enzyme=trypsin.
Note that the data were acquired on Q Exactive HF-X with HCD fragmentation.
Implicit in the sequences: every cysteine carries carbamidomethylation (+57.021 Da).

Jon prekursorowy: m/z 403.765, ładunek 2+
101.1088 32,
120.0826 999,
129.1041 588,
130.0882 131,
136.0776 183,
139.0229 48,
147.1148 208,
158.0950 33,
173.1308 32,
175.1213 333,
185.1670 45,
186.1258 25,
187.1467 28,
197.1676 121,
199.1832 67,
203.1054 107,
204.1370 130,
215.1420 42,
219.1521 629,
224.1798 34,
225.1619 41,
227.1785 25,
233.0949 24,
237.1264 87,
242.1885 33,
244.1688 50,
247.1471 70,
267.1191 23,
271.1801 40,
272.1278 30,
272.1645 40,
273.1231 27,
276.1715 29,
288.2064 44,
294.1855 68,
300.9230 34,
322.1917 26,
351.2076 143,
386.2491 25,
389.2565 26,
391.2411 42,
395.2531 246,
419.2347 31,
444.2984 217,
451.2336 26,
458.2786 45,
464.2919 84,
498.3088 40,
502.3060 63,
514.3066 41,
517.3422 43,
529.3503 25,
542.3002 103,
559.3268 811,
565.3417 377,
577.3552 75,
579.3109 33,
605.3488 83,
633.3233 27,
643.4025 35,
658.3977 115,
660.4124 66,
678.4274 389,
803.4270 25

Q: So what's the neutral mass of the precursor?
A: 805.515 Da; that is (m/z − 1.00728) times 2.

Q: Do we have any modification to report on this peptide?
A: No.

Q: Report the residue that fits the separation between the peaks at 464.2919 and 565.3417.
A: The gap amounts to 101.0498; the matching residue is threonine (T) at residue mass 101.0477.

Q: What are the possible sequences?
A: KLTLGFK
Est. probability: 0.99

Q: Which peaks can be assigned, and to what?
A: 101.1088 a1, 120.0826 imm(F), 129.1041 y1-H2O, 130.0882 y1-NH3, 147.1148 y1, 224.1798 b2-H2O, 225.1619 b2-NH3, 242.1885 b2, 272.1645 internal TLG, 294.1855 y2, 351.2076 y3, 395.2531 prec-NH3²⁺, 419.2347 internal TLGF, 464.2919 y4, 565.3417 y5, 660.4124 b6, 678.4274 y6

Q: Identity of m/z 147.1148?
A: The identity of the m/z 147.1148 peak is y1: the last residue (K), charge 1+.

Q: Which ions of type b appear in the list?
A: b2 and b6.

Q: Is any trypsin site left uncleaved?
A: 1: after K1.